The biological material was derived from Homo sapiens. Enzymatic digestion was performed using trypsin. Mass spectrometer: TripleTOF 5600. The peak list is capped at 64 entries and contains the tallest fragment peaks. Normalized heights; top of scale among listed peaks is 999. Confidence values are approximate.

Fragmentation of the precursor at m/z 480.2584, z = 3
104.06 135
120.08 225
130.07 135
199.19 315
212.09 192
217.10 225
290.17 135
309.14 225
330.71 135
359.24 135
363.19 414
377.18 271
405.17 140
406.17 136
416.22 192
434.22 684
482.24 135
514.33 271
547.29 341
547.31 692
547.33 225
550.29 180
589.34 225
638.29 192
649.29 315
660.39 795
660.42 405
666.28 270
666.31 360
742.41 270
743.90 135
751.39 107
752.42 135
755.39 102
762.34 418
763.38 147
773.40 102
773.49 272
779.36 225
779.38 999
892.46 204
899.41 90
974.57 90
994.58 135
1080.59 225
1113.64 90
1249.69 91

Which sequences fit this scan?
1) FNPSGYLLLASEK [99%]

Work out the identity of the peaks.
120.08 [imm. F]; 363.19 [y3]; 434.22 [y4]; 547.31 [y5]; 589.34 [y11^2]; 660.39 [y6]; 666.28 [b6]; 762.34 [b7-17]; 773.49 [y7]; 779.38 [b7]; 892.46 [b8]; 1080.59 [y10]

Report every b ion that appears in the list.
b6, b7 and b8.